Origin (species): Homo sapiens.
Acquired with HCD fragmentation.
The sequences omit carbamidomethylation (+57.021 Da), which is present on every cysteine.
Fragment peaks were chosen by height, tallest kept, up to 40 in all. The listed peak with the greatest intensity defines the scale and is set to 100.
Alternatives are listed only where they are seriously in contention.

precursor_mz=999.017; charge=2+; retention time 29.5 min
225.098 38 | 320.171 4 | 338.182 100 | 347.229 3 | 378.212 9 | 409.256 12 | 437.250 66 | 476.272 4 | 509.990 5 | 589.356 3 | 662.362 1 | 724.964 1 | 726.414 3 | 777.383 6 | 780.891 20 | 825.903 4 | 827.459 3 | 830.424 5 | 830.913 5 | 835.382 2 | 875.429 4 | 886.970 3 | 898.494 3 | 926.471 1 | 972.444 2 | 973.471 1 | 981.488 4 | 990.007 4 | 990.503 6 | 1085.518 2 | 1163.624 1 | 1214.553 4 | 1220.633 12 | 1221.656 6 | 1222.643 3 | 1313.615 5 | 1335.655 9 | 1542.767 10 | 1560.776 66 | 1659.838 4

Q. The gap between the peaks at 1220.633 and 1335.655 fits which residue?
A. They sit 115.022 apart, and that matches asparagine (N) with deamidation (residue mass 115.027).

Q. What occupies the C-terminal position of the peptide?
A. Lysine (K)

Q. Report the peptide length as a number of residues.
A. The peptide has 18 residues.

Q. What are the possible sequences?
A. SHLVPQN(+0.98)GHQATHLEVTK
Confidence: very strong, 99%

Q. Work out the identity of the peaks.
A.
b3: 338.182
b4: 437.250
y14: 1560.776
b2: 225.098
y14++: 780.891
y11: 1220.633
a4: 409.256
y14-H2O: 1542.767
y12: 1335.655
precursor-NH3++: 990.503
b7: 777.383
y15++: 830.424
precursor-H2O++: 990.007
y4: 476.272
b3-H2O: 320.171
b16++: 875.429
y15: 1659.838
b15++: 825.903
y6: 726.414
y16++: 886.970
y5: 589.356
y3: 347.229
y8: 898.494
y7: 827.459
b6: 662.362
y10: 1163.624

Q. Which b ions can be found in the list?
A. b2, b3, b4, b6, b7, b15 and b16.

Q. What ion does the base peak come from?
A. The peak at m/z 338.182 belongs to b3, i.e. the first 3 residues (SHL), charge 1+.

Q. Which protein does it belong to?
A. Dipeptidase 3 (DPEP3, Q9H4B8), residues 436 to 453.